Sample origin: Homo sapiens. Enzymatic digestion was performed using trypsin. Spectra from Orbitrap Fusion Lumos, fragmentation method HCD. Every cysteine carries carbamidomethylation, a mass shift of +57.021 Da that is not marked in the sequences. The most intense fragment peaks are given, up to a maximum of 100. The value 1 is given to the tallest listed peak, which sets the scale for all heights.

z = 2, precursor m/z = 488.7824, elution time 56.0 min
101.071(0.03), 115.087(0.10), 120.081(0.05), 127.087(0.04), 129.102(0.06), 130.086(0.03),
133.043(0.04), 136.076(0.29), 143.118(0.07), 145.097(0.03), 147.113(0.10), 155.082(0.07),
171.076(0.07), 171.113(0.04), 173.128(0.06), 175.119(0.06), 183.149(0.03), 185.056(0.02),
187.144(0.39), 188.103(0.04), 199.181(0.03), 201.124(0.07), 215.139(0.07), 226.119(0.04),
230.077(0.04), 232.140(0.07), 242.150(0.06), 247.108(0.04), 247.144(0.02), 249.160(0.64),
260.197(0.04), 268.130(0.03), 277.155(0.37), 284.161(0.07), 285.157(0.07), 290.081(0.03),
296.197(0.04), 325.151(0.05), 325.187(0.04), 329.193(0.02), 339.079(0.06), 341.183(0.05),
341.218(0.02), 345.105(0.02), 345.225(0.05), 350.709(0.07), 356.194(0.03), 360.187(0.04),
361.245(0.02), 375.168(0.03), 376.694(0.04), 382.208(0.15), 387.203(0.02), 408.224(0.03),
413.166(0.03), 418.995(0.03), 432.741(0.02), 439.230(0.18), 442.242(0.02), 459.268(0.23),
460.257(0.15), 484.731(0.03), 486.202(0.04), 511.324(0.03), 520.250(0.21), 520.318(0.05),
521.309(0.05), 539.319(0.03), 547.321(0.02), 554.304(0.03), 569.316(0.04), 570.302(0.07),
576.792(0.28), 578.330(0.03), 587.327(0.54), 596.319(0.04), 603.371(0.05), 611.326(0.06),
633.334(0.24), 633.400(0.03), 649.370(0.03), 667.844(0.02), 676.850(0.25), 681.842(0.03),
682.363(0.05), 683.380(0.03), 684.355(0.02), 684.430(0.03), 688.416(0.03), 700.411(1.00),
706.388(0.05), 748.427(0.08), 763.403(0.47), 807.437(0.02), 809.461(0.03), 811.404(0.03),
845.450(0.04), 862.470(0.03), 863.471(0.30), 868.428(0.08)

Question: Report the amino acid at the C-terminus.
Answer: R (arginine).

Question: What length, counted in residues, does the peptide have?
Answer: 8 residues long.

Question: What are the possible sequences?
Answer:
1) LYIQNLGR (0.99)

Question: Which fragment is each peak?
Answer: [(175.12, "y1"), (232.14, "y2"), (345.23, "y3"), (459.27, "y4"), (587.33, "y5"), (700.41, "y6"), (350.71, "y6^2"), (863.47, "y7"), (277.16, "b2"), (442.24, "y4-NH3"), (570.30, "y5-NH3"), (683.38, "y6-NH3"), (249.16, "a2"), (143.12, "int(LG-CO)"), (171.11, "int(LG)"), (242.15, "int(IQ)"), (285.16, "int(NLG)"), (356.19, "int(IQN)"), (101.07, "immonium Q"), (136.08, "immonium Y")]

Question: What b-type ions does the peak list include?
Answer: b2.

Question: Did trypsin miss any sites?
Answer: No, none.

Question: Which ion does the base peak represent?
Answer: The peak at m/z 700.411 comes from y6, that is, the last 6 residues (IQNLGR), charge 1+.

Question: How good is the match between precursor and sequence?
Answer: From the calculated m/z, 488.7824, an error of +0.1 ppm follows.